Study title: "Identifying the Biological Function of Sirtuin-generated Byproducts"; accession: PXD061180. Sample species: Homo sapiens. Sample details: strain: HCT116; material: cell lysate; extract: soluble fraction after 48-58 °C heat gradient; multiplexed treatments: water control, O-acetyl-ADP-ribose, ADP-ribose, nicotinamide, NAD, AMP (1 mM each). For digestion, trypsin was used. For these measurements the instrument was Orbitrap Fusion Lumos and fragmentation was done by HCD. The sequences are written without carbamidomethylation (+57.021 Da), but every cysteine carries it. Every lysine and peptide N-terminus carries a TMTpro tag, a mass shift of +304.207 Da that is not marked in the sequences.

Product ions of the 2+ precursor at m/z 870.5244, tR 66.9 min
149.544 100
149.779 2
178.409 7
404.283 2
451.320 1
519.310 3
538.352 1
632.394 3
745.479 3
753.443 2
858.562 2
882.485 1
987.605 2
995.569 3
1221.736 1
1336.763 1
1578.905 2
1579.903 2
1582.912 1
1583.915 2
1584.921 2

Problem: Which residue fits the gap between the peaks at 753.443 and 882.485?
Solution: Gap: 129.042 | Match: glutamate (E) | Residue mass: 129.043

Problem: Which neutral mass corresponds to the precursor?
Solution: The m/z less the proton mass (1.00728), all multiplied by 2, is 1739.034 Da.

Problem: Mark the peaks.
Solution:
y1 +K: 451.320
y2 +S: 538.352
y4 +NT: 753.443
y5 +E: 882.485
y6 +L: 995.569
y8 +LI: 1221.736
y9 +D: 1336.763
b1 +V: 404.283
b2 +D: 519.310
b3 +L: 632.394
b4 +I: 745.479
b5 +L: 858.562
b6 +E: 987.605

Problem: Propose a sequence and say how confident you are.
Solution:
  VDLILENTSK (near certain)